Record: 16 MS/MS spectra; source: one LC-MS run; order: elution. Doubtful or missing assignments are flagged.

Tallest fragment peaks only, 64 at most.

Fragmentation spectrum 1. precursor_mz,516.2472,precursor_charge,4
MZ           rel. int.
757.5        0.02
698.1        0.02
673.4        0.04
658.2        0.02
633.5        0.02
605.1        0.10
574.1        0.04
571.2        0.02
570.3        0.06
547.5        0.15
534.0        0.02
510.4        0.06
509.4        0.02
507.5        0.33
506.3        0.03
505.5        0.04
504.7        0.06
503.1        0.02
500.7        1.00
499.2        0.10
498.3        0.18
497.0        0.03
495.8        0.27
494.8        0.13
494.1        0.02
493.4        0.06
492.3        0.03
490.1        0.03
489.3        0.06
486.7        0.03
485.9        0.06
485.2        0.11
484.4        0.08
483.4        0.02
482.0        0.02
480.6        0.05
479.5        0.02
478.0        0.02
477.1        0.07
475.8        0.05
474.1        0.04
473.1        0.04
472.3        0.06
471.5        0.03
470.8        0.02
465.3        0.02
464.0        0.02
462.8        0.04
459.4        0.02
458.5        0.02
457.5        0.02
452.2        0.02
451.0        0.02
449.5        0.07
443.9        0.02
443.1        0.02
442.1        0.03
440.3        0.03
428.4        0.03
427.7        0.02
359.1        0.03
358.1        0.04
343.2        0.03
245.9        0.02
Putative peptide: [TMT6plex]-RGGTM[Oxidation]ETDDHM[Oxidation]GGIPAR (95%)
Monoisotopic mass: 2060.9571 Da
Explained intensity: 17%
Marked peaks: 343.2 is y3 +PAR, 570.3 is y6 +GGI, 485.2 is y9++ +DHM[Oxidation], 547.5 is b8++, 605.1 is b9++ +D, 498.3 is b11+++ +HM[Oxidation], 472.3 is a3, 571.2 is y6 iso1

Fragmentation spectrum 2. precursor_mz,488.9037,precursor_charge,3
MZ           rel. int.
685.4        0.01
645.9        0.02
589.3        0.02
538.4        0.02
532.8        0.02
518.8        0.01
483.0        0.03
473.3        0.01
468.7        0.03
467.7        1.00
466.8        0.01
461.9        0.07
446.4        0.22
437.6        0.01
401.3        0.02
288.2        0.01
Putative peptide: [TMT6plex]-ENC[Carbamidomethyl]M[Oxidation]M[Oxidation]HLLR (90%)
Monoisotopic mass: 1463.6886 Da
Explained intensity: 4%
Marked peaks: 538.4 is y4, 685.4 is y5 +M[Oxidation], 483.0 is precursor-H2O+++

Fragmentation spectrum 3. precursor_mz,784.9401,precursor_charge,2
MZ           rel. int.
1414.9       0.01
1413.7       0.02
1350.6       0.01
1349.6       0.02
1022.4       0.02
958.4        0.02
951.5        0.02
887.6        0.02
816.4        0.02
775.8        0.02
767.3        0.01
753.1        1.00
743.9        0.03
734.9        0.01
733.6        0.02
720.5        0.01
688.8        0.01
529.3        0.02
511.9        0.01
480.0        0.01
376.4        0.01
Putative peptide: [Acetyl]-SGSSSVAAM[Oxidation]K[TMT6plex]K[TMT6plex] (90%)
Monoisotopic mass: 1567.8645 Da
Explained intensity: 6%
Marked peaks: 733.6 is y2 +K[TMT6plex]K[TMT6plex], 951.5 is y4 +AM[Oxidation], 1022.4 is y5 +A, 529.3 is b6-H2O

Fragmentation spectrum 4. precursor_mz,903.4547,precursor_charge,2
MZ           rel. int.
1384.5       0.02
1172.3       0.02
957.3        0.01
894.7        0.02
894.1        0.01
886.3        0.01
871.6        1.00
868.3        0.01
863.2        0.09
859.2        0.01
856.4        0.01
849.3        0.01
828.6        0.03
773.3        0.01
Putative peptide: [TMT6plex]-QM[Oxidation]ENTALQNEVQR (90%)
Monoisotopic mass: 1804.8941 Da
Explained intensity: 2%
Marked peaks: 849.3 is b5, 868.3 is y7-H2O

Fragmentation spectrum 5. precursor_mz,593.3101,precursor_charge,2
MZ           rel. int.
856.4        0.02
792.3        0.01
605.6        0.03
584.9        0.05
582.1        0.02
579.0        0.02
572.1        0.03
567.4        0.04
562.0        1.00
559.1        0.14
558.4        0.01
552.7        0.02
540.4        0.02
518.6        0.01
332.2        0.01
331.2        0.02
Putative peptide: [TMT6plex]-TFTM[Oxidation]EGVR (90%)
Monoisotopic mass: 1184.6062 Da
Explained intensity: 0%
Marked peaks: no ion series assigned

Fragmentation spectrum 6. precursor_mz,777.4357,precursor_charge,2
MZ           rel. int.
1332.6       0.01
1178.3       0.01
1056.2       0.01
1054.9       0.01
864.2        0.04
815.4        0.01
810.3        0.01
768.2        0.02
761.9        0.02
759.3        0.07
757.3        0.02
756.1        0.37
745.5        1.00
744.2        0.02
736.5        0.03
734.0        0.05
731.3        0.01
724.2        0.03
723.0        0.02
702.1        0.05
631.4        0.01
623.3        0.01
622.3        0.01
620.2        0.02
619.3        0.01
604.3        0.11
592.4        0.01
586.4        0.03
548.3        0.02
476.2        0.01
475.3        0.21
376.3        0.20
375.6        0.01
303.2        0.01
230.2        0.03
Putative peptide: [TMT6plex]-AGTATLAM[Oxidation]SEK[TMT6plex] (90%)
Monoisotopic mass: 1552.8536 Da
Explained intensity: 10%
Marked peaks: 376.3 is y1 +K[TMT6plex], 548.3 is y8++, 815.4 is b7, 768.2 is precursor-H2O++

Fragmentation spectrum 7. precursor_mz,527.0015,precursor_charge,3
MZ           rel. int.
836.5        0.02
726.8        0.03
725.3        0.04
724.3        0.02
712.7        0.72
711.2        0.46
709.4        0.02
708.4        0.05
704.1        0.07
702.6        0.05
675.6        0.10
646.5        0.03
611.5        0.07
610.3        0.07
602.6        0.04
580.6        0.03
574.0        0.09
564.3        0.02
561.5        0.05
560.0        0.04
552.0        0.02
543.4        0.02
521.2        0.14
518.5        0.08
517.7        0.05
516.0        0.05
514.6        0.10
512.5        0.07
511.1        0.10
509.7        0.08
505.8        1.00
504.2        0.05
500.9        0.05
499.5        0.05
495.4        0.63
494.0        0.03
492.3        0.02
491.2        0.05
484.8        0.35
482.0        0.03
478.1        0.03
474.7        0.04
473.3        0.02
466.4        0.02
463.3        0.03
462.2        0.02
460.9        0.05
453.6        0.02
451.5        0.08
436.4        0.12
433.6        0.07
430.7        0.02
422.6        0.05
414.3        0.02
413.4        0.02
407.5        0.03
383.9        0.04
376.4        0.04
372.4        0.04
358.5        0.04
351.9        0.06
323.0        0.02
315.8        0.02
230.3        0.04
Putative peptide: [TMT6plex]-GK[TMT6plex]VQFQGK[TMT6plex] (90%)
Monoisotopic mass: 1577.9862 Da
Explained intensity: 9%
Marked peaks: 376.4 is y1 +K[TMT6plex], 561.5 is y3 +QG, 708.4 is y4 +F, 836.5 is y5 +Q, 436.4 is b4++, 574.0 is b6++ +FQ, 521.2 is precursor-H2O+++, 709.4 is y4 iso1

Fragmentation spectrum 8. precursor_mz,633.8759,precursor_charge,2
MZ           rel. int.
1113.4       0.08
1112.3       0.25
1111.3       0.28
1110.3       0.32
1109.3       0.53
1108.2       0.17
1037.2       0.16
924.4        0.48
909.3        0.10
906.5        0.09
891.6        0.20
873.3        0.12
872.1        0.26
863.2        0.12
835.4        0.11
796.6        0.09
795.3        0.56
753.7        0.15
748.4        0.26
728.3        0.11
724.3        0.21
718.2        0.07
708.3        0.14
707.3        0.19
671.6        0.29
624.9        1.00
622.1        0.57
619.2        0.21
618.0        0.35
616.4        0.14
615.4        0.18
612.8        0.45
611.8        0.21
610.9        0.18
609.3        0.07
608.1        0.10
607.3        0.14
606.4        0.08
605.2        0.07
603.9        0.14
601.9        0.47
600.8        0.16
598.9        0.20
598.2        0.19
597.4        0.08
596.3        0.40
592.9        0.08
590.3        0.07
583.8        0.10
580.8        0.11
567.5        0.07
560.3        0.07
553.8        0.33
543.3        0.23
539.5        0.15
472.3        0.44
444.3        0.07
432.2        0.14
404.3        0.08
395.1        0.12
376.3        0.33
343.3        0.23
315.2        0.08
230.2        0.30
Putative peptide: [TMT6plex]-LEAQGYK[TMT6plex] (99%)
Monoisotopic mass: 1265.7385 Da
Explained intensity: 35%
Marked peaks: 376.3 is y1 +K[TMT6plex], 539.5 is y2 +Y, 596.3 is y3 +G, 724.3 is y4 +Q, 795.3 is y5 +A, 924.4 is y6 +E, 343.3 is b1 +[TMT6plex]-L, 472.3 is b2 +E, 543.3 is b3 +A, 728.3 is b5 +QG, 891.6 is b6 +Y, 707.3 is y4-NH3, 906.5 is y6-H2O, 315.2 is a1, 444.3 is a2, 624.9 is precursor-H2O++, 597.4 is y3 iso1

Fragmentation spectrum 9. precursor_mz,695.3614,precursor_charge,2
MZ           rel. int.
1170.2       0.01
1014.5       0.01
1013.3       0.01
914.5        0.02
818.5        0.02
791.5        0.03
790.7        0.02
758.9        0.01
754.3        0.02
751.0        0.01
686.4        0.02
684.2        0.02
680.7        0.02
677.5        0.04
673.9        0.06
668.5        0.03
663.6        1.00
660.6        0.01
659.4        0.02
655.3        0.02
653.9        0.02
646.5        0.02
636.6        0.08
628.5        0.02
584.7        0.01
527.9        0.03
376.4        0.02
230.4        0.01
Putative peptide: [TMT6plex]-M[Oxidation]VYDMEK[TMT6plex] (90%)
Monoisotopic mass: 1388.7086 Da
Explained intensity: 8%
Marked peaks: 636.6 is y3 +MEK[TMT6plex], 754.3 is b4, 686.4 is precursor-H2O++

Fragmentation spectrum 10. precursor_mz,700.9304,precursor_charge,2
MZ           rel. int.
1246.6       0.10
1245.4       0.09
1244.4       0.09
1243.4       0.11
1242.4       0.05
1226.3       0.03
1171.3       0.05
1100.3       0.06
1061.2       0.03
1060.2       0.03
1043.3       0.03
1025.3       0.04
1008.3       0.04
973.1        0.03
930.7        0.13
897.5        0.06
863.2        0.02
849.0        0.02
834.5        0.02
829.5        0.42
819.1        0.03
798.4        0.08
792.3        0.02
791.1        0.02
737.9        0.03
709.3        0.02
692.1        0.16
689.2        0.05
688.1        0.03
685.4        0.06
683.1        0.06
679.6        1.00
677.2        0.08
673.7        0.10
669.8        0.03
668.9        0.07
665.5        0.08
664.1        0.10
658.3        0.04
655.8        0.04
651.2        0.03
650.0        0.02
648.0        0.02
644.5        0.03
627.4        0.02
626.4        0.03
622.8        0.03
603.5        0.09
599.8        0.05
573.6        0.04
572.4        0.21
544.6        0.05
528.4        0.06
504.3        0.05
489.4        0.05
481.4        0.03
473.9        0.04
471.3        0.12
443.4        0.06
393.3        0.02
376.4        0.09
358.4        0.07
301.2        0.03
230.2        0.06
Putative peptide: [TMT6plex]-AGLTPEVQK[TMT6plex] (99%)
Monoisotopic mass: 1399.8441 Da
Explained intensity: 31%
Marked peaks: 376.4 is y1 +K[TMT6plex], 504.3 is y2 +Q, 603.5 is y3 +V, 829.5 is y5 +PE, 930.7 is y6 +T, 301.2 is b1 +[TMT6plex]-A, 471.3 is b3 +GL, 572.4 is b4 +T, 798.4 is b6 +PE, 897.5 is b7 +V, 443.4 is a3, 692.1 is precursor-H2O++

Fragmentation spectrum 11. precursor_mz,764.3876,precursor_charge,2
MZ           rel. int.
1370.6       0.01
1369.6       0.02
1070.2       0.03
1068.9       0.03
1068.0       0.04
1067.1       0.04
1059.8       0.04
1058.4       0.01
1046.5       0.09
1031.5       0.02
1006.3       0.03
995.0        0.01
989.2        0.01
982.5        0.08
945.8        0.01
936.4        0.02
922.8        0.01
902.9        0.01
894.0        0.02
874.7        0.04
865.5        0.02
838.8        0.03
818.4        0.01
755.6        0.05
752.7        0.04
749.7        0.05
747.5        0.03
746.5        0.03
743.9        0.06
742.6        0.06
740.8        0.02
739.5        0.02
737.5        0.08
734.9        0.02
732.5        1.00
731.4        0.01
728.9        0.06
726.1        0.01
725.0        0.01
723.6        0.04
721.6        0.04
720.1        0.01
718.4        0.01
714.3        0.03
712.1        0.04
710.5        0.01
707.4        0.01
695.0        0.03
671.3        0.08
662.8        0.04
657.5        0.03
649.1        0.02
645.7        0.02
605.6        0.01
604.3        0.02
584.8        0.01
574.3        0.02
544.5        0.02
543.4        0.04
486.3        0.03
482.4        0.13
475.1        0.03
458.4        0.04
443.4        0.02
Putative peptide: [TMT6plex]-IDM[Oxidation]VNLDGSYR (90%)
Monoisotopic mass: 1526.7602 Da
Explained intensity: 10%
Marked peaks: 482.4 is y4, 458.4 is b2 +[TMT6plex]-ID, 1046.5 is b7, 755.6 is precursor-H2O++

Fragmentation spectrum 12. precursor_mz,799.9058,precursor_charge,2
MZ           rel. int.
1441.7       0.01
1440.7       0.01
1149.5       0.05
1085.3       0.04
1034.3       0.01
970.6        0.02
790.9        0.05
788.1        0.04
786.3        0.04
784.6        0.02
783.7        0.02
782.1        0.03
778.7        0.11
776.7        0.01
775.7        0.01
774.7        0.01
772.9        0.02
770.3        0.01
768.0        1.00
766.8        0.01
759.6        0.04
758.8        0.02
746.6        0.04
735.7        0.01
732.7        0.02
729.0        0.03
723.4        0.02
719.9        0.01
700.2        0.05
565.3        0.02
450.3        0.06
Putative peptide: [TMT6plex]-NM[Oxidation]SLTLEDFQR (60%); [TMT6plex]-YGFNEGHSFRR (5%)
Marked peaks, assuming the first: 450.3 is y3 +FQR, 565.3 is y4 +D, 1149.5 is b8, 790.9 is precursor-H2O++

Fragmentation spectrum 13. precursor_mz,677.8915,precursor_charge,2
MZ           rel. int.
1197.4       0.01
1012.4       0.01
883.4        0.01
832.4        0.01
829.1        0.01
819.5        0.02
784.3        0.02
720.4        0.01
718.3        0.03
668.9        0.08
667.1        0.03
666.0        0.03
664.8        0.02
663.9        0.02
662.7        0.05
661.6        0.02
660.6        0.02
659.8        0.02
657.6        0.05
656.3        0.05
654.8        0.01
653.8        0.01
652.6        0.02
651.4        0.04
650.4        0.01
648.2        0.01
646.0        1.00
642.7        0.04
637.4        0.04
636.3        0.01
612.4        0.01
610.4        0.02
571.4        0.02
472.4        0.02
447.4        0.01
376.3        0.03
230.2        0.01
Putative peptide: [TMT6plex]-LEVFNM[Oxidation]K[TMT6plex] (90%)
Monoisotopic mass: 1353.7732 Da
Explained intensity: 11%
Marked peaks: 376.3 is y1 +K[TMT6plex], 637.4 is y3 +NM[Oxidation], 784.3 is y4 +F, 472.4 is b2 +[TMT6plex]-LE, 718.3 is b4 +VF, 668.9 is precursor-H2O++

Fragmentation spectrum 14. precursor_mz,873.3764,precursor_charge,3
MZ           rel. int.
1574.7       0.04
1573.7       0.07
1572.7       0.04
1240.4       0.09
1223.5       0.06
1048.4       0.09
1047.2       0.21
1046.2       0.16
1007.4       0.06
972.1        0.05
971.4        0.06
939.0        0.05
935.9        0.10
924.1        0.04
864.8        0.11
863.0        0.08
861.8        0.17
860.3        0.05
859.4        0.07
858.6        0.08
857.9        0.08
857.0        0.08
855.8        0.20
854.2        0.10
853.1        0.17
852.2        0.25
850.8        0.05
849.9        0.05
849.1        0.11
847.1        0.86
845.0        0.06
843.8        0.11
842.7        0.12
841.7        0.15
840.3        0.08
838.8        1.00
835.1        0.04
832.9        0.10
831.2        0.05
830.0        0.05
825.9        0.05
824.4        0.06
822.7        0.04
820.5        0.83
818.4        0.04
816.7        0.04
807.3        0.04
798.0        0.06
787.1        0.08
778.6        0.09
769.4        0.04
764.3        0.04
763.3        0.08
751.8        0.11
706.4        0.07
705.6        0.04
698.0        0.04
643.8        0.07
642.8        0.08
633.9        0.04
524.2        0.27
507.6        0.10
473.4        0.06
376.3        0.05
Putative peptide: [TMT6plex]-WEAFC[Carbamidomethyl]C[Carbamidomethyl]NSC[Carbamidomethyl]GAPM[Oxidation]QGDDVLR (60%)
Marked peaks: 1046.2 is y9, 524.2 is y9++, 763.3 is b4, 1572.7 is b11, 787.1 is b11++, 764.3 is b4 iso1

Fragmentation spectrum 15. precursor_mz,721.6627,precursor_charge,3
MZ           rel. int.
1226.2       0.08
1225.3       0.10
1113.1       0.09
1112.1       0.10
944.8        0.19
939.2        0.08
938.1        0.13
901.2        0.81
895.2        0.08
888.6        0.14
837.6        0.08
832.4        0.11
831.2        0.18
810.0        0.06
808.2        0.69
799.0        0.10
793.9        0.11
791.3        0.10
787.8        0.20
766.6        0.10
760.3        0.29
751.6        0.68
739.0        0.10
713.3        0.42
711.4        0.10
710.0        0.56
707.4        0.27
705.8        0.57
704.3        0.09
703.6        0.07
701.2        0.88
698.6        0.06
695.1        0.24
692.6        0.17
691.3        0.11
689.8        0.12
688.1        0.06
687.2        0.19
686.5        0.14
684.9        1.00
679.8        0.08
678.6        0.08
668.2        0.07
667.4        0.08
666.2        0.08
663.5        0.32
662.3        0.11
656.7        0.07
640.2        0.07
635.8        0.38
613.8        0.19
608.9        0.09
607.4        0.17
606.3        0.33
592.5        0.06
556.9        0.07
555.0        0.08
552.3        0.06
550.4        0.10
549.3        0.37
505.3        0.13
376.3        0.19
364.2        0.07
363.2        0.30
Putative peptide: [TMT6plex]-ESGYSDDEIM[Oxidation]ELWSTR (90%)
Monoisotopic mass: 2161.9677 Da
Explained intensity: 35%
Marked peaks: 363.2 is y3 +STR, 549.3 is y4 +W, 662.3 is y5 +L, 791.3 is y6 +E, 705.8 is y11++, 831.2 is y13++ +YS, 666.2 is b4, 556.9 is b8++, 687.2 is b10++ +IM[Oxidation], 751.6 is b11++ +E, 808.2 is b12++ +L, 901.2 is b13++ +W, 944.8 is b14++ +S, 799.0 is b12-H2O++, 364.2 is y3 iso1, 550.4 is y4 iso1

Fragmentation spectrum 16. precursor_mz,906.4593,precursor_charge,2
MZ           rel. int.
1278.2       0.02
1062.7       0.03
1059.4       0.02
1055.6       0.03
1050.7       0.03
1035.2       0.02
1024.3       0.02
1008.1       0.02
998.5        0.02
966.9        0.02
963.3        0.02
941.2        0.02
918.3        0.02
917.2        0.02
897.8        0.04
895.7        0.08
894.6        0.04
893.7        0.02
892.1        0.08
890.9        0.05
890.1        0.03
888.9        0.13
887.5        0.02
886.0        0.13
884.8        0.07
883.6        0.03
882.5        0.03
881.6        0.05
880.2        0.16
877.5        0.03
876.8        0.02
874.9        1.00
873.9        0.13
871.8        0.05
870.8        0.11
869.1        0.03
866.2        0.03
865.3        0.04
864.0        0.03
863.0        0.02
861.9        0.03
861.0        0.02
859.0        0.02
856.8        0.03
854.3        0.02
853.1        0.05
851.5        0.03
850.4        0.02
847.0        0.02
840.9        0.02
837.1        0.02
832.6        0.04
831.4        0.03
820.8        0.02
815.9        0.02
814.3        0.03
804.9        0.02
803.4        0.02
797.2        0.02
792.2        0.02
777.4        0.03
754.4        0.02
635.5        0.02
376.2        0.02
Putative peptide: [TMT6plex]-YLEM[Oxidation]IYSMC[Carbamidomethyl]K[TMT6plex] (90%)
Monoisotopic mass: 1810.9073 Da
Explained intensity: 5%
Marked peaks: 376.2 is y1 +K[TMT6plex], 635.5 is b3 +[TMT6plex]-YLE, 895.7 is b5 +M[Oxidation]I, 877.5 is b5-H2O

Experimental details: Sample from Homo sapiens. Sample details: run type: fraction series; material: hiPSC-derived pancreatic endocrine cells and adult pancreatic islets (mixed in TMT pool); extract: basic pH reversed-phase peptide fraction. Digestion of the proteins employed trypsin. The fragmentation method was CID, and the measurements were made on Orbitrap Fusion. Fragments were measured at unit resolution, so match them within 0.5 m/z.